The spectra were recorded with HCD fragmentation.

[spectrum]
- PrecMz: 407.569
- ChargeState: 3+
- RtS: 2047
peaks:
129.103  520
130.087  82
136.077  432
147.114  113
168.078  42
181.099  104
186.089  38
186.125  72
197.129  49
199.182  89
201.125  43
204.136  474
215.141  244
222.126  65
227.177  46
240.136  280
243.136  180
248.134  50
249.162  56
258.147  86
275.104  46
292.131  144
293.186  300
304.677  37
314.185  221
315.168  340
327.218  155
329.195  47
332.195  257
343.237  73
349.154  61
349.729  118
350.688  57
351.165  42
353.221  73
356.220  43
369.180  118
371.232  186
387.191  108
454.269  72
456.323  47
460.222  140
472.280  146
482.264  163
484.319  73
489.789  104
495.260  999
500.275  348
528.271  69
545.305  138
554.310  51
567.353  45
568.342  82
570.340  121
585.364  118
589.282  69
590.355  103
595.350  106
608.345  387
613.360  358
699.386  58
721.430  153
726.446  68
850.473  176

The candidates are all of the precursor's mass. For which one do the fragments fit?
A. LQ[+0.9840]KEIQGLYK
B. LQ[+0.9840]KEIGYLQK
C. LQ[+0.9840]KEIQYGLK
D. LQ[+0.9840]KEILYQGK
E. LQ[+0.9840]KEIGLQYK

Answer D: LQ[+0.9840]KEILYQGK.

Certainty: almost certain, 99%
Annotation: 129.103 is y_1-H2O | 130.087 is y_1-NH3 | 136.077 is Y immonium | 147.114 is y_1 | 186.089 is int(QG) | 186.125 is y_2-H2O | 199.182 is int(IL-CO) | 204.136 is y_2 | 215.141 is a_2 | 227.177 is int(IL) | 243.136 is b_2 | 248.134 is y_4 2+ | 258.147 is int(Q[+0.9840]K) | 292.131 is int(YQ) | 304.677 is y_5 2+ | 314.185 is y_3-H2O | 315.168 is y_3-NH3 | 332.195 is y_3 | 343.237 is a_3 | 349.154 is int(YQG) | 353.221 is b_3-H2O | 356.220 is int(EIL) | 369.180 is int(Q[+0.9840]KE-H2O) | 371.232 is b_3 | 387.191 is int(Q[+0.9840]KE) | 472.280 is a_4 | 482.264 is b_4-H2O | 484.319 is int(KEIL) | 489.789 is y_8 2+ | 495.260 is y_4 | 500.275 is b_4 | 545.305 is y_9-H2O 2+ | 554.310 is y_9 2+ | 585.364 is a_5 | 595.350 is b_5-H2O | 608.345 is y_5 | 613.360 is b_5 | 721.430 is y_6 | 726.446 is b_6 | 850.473 is y_7